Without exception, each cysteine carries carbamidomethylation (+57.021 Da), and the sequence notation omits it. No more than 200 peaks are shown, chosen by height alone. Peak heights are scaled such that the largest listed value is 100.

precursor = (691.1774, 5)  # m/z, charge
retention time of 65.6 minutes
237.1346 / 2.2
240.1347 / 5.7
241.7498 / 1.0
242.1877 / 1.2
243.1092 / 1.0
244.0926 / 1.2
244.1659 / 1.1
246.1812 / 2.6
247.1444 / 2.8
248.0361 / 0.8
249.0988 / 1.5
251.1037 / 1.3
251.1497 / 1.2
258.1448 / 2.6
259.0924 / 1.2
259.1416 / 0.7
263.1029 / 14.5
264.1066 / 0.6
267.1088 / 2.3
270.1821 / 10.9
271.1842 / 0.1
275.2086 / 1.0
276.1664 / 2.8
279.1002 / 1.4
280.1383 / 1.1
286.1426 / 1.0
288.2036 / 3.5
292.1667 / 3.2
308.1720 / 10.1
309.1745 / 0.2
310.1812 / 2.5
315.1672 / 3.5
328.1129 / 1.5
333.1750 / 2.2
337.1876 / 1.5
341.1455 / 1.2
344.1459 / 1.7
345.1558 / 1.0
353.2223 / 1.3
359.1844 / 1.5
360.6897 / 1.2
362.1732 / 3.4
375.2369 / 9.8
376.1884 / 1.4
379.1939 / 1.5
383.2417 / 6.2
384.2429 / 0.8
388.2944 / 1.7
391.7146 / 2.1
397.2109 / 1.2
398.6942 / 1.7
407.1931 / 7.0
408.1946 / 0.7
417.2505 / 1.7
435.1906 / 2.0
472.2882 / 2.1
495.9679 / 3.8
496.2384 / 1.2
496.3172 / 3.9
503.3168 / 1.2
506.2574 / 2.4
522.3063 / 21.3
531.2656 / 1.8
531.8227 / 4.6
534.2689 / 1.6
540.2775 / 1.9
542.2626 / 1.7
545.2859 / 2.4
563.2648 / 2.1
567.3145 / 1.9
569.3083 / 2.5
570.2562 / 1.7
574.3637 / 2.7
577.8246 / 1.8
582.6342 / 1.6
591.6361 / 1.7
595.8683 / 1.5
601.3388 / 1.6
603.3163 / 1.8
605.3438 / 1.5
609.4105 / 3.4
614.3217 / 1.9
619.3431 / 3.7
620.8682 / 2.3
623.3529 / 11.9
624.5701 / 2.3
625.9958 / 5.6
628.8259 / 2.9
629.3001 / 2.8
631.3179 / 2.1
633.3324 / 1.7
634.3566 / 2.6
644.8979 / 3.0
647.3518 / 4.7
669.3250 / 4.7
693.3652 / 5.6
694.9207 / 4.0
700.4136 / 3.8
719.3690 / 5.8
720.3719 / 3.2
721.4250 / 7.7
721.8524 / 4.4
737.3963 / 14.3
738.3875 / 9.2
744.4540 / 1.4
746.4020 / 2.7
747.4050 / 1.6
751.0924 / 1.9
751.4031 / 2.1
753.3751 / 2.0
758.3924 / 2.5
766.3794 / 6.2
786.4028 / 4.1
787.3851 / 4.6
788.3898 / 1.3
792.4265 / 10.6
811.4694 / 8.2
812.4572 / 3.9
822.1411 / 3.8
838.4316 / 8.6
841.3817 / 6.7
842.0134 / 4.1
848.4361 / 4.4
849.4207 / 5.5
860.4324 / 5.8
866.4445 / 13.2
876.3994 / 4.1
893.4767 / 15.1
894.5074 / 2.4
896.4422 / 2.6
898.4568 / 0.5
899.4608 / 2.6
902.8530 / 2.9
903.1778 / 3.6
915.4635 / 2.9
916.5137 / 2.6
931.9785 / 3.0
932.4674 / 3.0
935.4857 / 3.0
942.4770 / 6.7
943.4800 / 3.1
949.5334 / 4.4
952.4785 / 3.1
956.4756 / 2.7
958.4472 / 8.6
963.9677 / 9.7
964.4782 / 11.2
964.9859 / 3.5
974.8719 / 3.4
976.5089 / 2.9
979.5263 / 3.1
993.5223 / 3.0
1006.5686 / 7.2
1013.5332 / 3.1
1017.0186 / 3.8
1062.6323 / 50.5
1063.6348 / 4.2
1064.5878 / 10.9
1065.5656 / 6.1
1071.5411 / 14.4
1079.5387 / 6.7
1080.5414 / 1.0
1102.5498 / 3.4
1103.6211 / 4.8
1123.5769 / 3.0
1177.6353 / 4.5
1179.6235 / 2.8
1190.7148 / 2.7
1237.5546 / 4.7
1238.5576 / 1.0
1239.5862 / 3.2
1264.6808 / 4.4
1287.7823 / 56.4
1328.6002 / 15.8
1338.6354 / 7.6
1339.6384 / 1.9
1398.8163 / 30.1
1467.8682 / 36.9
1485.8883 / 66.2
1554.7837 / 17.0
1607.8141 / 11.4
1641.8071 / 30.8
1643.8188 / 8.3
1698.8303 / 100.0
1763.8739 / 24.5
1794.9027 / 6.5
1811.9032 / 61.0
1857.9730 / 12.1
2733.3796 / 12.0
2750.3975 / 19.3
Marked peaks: 246.1812 y2, 383.2417 y3, 609.4105 y5, 1062.6323 y9, 531.8227 y9^2, 1190.7148 y10, 595.8683 y10^2, 1287.7823 y11, 694.9207 y12^2, 1485.8883 y13, 495.9679 y13^3, 751.0924 y19^3, 270.1821 b3, 417.2505 b4, 633.3324 b6, 1102.5498 b11, 1607.8141 b15, 1467.8682 y13-H2O, 738.3875 b14-NH3^2, 242.1877 a3, 243.1092 GGQ internal, 341.1455 PNE internal, 362.1732 VFD internal, 407.1931 YKD internal, 567.3145 PNELL internal, 570.2562 YKDY internal, 271.1842 b3+i, 384.2429 y3+i, 408.1946 YKD internal+i, 1063.6348 y9+i
Plausible peptides: {"AVVFDTNGGQLVYKDYPVPTPKPNELLIHVK": "highly likely, 90%"}
PTMs: none; Chemical formula: C161H251N39O45; Calculated mass: 3450.8551 Da; Mass error: -1.3 ppm; Matched intensity: 25%; Cleavages seen: 14 of 30; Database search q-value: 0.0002; Measured neutral mass: 3450.851 Da
Probable second peptide in the scan: AHVPDDTASLDDLFADLKK (3+), giving 275.2086 y2, 308.1720 b3, 388.2944 y3, 503.3168 y4, 721.4250 y6, 949.5334 y8, 1264.6808 y11, 1763.8739 y16

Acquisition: This one is from Candida albicans. The sample: strain: T0; genotype: wild type; material: cells; medium: YPD; time: exponential phase (OD 1.0-1.5). Digestion: trypsin. Acquisition was done on Q Exactive.